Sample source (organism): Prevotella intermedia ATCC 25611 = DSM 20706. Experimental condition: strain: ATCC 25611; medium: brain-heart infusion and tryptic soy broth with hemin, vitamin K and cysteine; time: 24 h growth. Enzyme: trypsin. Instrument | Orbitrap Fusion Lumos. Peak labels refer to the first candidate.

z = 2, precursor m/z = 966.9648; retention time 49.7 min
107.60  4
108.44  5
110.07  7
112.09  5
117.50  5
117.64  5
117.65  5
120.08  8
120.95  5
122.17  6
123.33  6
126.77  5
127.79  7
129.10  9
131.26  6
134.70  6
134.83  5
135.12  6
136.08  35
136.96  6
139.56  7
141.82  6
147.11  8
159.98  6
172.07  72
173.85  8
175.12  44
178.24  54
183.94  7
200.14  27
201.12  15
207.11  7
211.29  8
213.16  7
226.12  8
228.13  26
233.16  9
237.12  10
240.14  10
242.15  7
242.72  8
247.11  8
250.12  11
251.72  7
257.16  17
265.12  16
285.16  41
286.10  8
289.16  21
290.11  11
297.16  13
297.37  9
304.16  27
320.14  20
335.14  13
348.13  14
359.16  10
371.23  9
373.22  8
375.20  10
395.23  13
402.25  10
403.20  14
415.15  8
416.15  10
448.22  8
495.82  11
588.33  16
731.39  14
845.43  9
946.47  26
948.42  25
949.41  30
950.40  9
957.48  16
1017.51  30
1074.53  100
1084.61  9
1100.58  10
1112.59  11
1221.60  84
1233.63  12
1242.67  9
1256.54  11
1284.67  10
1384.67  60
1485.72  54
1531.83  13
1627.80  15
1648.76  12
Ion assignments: 112.09 imm(R-17), 120.08 imm(F), 136.08 imm(Y), 172.07 b2, 175.12 y1, 200.14 int NL-28, 228.13 int NL, 237.12 int YT-28, 247.11 int YT-18, 257.16 a3, 265.12 int YT, 285.16 b3, 289.16 y2, 359.16 int TNE[+14.0157], 402.25 y3, 448.22 b4, 588.33 y4, 731.39 y5, 845.43 y6, 946.47 y7, 1017.51 y8, 1074.53 y9, 1221.60 y10, 1384.67 y11, 1485.72 y12
Assignment: GNLYTYFGATNE[+14.0157]WINR [high, 90%]
Modified residues: methylation on E12
Theoretical neutral mass: 1931.9166 Da
Error: -0.8 ppm
Explained intensity: 52%
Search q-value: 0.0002